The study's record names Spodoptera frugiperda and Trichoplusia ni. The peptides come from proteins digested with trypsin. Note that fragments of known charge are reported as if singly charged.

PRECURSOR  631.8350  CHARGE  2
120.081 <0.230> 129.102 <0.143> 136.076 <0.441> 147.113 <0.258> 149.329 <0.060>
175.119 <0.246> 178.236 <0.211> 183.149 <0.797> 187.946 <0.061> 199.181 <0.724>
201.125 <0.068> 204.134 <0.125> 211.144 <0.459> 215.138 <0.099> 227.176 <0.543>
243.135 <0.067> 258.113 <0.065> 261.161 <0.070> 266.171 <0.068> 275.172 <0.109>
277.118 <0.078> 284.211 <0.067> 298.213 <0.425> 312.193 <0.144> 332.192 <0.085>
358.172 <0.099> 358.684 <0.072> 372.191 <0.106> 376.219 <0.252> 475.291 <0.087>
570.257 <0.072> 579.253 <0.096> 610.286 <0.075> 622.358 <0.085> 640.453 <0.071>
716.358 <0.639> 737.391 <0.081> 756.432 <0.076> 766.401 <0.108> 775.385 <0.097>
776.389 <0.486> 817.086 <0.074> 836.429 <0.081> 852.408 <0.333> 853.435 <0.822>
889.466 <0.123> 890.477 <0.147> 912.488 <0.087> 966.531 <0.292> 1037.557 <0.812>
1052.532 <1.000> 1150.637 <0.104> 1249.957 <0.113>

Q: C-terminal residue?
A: K, lysine.

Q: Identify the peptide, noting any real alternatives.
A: PLTVDDFVTAGK (almost certain, 99%)

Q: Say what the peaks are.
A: 1052.532 y10, 183.149 a2, 211.144 b2, 852.408 y8, 147.113 y1, 376.219 y4, 120.081 immonium F, 312.193 b3, 129.102 y1-H2O, 204.134 y2, 275.172 y3, 475.291 y5, 622.358 y6, 737.391 y7